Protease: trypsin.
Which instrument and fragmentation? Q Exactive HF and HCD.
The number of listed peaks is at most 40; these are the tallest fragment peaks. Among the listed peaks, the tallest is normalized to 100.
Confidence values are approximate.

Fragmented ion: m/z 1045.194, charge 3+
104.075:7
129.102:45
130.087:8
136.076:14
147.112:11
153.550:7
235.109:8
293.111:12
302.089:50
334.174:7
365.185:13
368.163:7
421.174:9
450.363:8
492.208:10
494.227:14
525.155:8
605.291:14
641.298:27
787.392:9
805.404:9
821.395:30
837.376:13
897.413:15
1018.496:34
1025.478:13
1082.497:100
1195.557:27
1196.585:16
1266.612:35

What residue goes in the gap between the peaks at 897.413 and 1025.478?
The residue matching the gap of 128.065 is glutamine (Q), residue mass 128.059.

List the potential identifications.
YEQALSIKPDFYEGLLALGQQQFEM[+15.9949]AK
Conf.: 99%

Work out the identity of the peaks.
147.112 = y1, 365.185 = y3, 494.227 = y4, 641.298 = y5, 897.413 = y7, 1025.478 = y8, 1082.497 = y9, 1195.557 = y10, 1266.612 = y11, 293.111 = b2, 421.174 = b3, 492.208 = b4, 605.291 = b5, 805.404 = b7, 821.395 = b14^2+, 129.102 = y1-H2O, 130.087 = y1-NH3, 1018.496 = y9-CH4SO, 787.392 = b7-H2O, 136.076 = imm. Y

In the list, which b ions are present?
b2, b3, b4, b5, b7 and b14.